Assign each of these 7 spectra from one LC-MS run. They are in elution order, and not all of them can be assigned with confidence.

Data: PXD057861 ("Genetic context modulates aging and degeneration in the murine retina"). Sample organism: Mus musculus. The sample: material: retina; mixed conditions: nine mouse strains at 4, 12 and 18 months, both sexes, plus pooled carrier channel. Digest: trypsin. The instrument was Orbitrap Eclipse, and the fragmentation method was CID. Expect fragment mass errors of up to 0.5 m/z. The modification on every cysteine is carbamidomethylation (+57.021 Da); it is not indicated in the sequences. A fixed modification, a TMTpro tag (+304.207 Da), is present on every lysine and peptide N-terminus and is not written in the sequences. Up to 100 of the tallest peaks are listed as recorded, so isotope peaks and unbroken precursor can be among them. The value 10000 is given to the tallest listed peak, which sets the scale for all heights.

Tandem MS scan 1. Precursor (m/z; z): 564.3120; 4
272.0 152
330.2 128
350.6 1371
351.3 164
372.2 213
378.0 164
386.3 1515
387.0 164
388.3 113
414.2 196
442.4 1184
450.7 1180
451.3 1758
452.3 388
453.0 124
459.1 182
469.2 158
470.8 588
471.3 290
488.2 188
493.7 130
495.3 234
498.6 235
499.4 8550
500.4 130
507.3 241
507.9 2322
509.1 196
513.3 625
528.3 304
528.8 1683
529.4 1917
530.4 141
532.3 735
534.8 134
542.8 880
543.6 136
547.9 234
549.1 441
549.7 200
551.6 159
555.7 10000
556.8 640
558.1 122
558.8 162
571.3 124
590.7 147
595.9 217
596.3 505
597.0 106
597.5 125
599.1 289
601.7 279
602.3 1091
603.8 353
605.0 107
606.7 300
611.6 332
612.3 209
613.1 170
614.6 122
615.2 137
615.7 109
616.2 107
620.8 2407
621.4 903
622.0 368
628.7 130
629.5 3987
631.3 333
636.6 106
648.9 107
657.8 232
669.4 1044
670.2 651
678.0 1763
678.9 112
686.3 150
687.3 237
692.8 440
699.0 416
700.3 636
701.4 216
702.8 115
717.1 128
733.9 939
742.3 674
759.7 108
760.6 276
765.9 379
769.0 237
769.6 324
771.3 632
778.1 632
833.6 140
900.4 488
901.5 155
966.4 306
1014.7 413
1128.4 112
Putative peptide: HEEAENNEGGKK [0.99]
From protein: Solute carrier family 12 member 5 (Slc12a5, Q91V14) | Position in protein: 101-112 | Taxon: Mus musculus | Precursor neutral mass: 2253.219 Da | Termini: one end was not made by the enzyme
Interpreted peaks: 555.7 b7-18(2+) | 499.4 y4(2+) or b6-17(2+) | 629.5 b8(2+) | 507.9 b6(2+) | 451.3 y1 | 386.3 b4(2+) | 350.6 b3(2+) | 442.4 b1 or y2(2+) | 450.7 b5(2+) | 602.3 b11(3+) | 669.4 y7-17(2+) or y7-18(2+) | 733.9 y8-17(2+) or y8-18(2+) | 621.4 y6(2+) | 700.3 b3 | 771.3 b4 | 778.1 y9(2+) | 900.4 b5 | 452.3 y1 13C | 657.8 b9(2+) | 701.4 b3 13C | 901.5 b5 13C

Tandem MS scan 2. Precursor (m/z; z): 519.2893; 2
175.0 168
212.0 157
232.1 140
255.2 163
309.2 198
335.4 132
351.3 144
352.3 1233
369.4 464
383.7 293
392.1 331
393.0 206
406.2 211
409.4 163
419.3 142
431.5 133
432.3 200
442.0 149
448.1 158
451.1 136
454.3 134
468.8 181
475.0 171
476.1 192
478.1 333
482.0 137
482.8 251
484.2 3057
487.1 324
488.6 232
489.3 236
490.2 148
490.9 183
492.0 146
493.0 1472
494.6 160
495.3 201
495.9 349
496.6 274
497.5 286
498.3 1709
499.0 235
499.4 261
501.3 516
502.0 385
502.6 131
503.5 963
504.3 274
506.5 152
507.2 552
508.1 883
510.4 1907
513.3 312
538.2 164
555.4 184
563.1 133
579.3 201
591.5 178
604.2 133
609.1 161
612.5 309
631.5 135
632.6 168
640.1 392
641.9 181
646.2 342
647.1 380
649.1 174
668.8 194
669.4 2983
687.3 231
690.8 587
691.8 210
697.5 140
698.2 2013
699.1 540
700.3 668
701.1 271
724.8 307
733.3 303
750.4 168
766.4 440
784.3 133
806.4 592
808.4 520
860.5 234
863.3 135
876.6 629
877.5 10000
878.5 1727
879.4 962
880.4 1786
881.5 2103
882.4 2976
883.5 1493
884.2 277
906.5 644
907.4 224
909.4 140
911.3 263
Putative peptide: SYGGPPR [0.60]
Precursor neutral mass: 1036.564 Da
Interpreted peaks: 669.4 b4 | 510.4 precursor-18(2+) | 352.3 y3-17 | 369.4 y3 | 766.4 b5 | 392.1 b1 | 612.5 b3

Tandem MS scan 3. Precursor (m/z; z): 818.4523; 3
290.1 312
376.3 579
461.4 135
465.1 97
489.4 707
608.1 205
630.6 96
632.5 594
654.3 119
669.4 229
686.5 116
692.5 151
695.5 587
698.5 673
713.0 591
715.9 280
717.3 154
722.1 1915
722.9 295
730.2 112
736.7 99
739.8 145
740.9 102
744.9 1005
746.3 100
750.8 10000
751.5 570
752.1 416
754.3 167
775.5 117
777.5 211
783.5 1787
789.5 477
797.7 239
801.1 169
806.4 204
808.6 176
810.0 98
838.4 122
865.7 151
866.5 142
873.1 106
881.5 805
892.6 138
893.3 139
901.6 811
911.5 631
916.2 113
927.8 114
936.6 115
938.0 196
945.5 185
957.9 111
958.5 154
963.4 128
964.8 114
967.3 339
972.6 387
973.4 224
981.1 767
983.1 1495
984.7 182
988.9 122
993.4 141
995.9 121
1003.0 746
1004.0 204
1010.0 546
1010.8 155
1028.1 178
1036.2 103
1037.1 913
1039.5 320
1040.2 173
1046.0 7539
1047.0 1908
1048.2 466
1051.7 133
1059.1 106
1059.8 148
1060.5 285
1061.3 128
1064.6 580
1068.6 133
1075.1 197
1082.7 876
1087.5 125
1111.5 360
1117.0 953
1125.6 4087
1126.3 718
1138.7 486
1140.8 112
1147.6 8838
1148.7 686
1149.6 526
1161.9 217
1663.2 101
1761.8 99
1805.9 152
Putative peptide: unidentified
Precursor neutral mass: 2452.335 Da

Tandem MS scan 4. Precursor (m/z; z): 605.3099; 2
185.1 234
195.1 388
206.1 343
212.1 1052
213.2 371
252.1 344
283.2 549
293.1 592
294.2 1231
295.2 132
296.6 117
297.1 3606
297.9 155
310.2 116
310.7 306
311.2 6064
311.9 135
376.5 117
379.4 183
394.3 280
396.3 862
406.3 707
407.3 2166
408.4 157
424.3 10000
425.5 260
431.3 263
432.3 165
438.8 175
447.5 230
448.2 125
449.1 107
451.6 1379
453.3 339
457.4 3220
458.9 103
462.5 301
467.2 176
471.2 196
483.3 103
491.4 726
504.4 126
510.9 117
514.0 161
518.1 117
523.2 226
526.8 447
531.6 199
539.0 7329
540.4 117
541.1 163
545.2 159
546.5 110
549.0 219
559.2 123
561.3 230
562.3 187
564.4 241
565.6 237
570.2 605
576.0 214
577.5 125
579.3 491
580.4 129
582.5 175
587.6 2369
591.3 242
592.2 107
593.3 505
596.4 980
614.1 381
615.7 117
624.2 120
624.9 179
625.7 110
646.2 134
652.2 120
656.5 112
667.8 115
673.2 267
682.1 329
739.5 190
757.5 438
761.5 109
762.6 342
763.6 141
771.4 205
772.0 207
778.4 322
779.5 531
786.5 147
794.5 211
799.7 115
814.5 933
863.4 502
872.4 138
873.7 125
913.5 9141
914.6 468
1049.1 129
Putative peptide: AAYFGVYD [0.95]
From protein: ADP/ATP translocase 1 (Slc25a4, P48962) | Position in protein: 189-196 | Taxon: Mus musculus | Precursor neutral mass: 1208.605 Da | Termini: one end was not made by the enzyme
Interpreted peaks: 913.5 b6 | 297.1 y2 | 596.4 precursor-18(2+) | 814.5 b5 | 396.3 y3 | 914.6 b6 13C | 757.5 b4 | 453.3 y4

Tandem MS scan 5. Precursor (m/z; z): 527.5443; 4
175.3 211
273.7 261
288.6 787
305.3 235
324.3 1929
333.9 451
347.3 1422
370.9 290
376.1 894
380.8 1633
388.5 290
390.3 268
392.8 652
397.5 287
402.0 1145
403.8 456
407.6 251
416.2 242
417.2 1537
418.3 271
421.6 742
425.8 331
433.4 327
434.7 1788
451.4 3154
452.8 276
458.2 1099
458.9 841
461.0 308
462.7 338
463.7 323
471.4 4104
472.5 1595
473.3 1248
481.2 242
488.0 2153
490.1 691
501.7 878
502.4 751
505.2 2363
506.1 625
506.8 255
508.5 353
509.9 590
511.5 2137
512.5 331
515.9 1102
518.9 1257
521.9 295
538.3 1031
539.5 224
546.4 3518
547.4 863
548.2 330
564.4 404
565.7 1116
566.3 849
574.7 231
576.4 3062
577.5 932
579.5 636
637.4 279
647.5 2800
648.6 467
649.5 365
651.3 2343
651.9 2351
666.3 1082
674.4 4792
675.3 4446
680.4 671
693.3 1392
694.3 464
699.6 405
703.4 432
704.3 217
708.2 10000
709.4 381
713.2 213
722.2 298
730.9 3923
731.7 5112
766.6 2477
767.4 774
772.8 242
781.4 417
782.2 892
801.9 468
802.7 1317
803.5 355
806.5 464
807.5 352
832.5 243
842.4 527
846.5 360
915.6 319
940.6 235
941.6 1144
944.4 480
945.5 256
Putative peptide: AEAAIYHLQLFEELR [0.99]
From protein: Pyruvate kinase PKM (Pkm, P52480) | Position in protein: 385-399 | Taxon: Mus musculus | Precursor neutral mass: 2106.148 Da | Termini: one end was not made by the enzyme
Interpreted peaks: 708.2 b10(2+) | 674.4 y10(2+) | 730.9 y11(2+) | 546.4 y4 | 576.4 b3 | 647.5 b4 | 766.6 y12(2+) | 505.2 b2 | 651.3 b9(2+) | 488.0 y11(3+) | 511.5 y12(3+) | 417.2 y3 | 347.3 y5(2+) | 693.3 y5 | 577.5 b3 13C | 376.1 b1 | 547.4 y4 13C | 458.9 y7-18(2+) | 506.1 b2 13C | 648.6 b4 13C | 806.5 y6 | 694.3 y5 13C | 418.3 y3 13C | 175.3 y1

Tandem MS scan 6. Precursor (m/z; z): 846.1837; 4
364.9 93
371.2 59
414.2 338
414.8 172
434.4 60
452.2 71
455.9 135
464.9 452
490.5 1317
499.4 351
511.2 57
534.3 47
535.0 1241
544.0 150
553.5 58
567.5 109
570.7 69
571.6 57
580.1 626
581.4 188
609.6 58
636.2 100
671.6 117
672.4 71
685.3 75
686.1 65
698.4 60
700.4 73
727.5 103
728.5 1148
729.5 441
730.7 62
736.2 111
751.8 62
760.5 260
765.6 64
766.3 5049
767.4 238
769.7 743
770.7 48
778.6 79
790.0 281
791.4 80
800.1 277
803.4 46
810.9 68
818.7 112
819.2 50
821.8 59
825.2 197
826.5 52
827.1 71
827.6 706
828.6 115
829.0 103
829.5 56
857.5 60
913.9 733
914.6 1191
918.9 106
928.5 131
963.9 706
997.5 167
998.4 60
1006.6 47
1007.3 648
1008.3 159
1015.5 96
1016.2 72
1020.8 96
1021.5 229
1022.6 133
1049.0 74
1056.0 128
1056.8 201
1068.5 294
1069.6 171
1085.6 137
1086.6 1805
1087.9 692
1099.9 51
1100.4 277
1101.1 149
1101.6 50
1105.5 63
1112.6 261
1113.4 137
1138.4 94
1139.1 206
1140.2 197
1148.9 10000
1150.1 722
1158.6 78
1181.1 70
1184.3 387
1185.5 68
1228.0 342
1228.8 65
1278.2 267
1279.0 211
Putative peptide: EFFVTSAPWSVIDQQAIHPELN[+0.9840]GATYR [0.99]
From protein: C-terminal-binding protein 2 (Ctbp2, P56546) | Position in protein: 360-386 | Taxon: Mus musculus | Precursor neutral mass: 3380.706 Da
Interpreted peaks: 1148.9 y20(2+) | 766.3 y20(3+) | 1086.6 b7 | 535.0 b7-18(2+) | 728.5 b3 | 913.9 y16(2+) | 827.6 b4 | 1007.3 y18(2+) | 580.1 y10(2+) | 729.5 b3 13C | 1184.3 y21(2+) | 1228.0 y22(2+) | 790.0 y21(3+) | 1100.4 y19(2+) | 800.1 y14(2+) | 1278.2 y23(2+) | 1112.6 b17(2+) | 1021.5 y9 | 1022.6 y9 13C | 828.6 b4 13C

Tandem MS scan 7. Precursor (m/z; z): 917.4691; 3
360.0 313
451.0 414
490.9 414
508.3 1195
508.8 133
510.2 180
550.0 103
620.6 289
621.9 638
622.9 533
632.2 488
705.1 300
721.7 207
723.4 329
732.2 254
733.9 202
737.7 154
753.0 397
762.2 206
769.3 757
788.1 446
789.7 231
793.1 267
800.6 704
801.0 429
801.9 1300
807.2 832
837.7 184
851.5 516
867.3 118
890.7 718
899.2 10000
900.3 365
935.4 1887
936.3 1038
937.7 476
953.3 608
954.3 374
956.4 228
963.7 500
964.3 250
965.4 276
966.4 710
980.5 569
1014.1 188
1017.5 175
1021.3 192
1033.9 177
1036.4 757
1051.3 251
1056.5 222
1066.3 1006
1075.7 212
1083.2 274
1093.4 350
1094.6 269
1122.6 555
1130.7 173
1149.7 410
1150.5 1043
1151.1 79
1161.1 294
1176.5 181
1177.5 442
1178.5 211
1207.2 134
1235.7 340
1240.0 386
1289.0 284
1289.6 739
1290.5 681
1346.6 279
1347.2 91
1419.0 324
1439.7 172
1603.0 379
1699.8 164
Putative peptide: CPQ[+0.9840]DM[+15.9949]PVPPGSLVAADDVEK [0.75]
Precursor neutral mass: 2749.385 Da
Interpreted peaks: 899.2 y15(2+) | 935.4 b5-18 | 801.9 y13(2+) | 1150.5 y8 | 936.3 b5-18 13C | 1036.4 b17(2+) | 953.3 b5 | 980.5 y6 | 490.9 y6(2+) | 753.0 y12(2+) | 954.3 b5 13C | 1051.3 y7 | 1699.8 b13